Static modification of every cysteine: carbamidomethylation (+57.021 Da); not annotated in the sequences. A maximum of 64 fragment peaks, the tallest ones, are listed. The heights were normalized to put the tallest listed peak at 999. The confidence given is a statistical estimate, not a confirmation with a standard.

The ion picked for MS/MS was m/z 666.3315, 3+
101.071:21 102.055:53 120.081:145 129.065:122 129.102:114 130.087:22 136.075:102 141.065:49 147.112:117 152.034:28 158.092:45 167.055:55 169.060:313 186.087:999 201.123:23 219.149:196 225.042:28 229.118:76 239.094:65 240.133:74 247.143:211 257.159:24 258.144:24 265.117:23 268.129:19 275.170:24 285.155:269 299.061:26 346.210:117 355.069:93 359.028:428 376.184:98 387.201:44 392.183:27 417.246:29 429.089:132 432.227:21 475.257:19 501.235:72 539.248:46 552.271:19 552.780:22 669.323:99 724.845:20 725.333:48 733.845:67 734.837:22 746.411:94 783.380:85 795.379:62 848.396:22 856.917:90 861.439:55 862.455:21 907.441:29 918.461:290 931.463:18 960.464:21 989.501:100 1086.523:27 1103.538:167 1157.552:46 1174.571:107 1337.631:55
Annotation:
| m/z | ion |
|---|---|
| 147.112 | y1 +K |
| 275.170 | y2 +Q |
| 669.323 | y6 |
| 247.143 | b2 +VF |
| 129.102 | y1-18 |
| 130.087 | y1-17 |
| 257.159 | y2-18 |
| 258.144 | y2-17 |
| 219.149 | a2 |
| 101.071 | imm Q |
| 102.055 | imm E |
| 120.081 | imm F |
| 136.075 | imm Y |
Proposed peptide: VFSWGFGGYGRLGHAEQK at M+1, 0.85; else anything else, 0.15
Calculated mass: 1994.9751 Da
Explained intensity: 19%
Neutral mass: 1995.973 Da (M+1 peak)
Residues whose order the peaks leave open: V1-F2, S3-L12, G13-E16

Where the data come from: The sample under study is from Homo sapiens. Sample conditions: extract: K-GG peptide immunoprecipitation; dose: 5 mg protein input. Ions fragmented via HCD.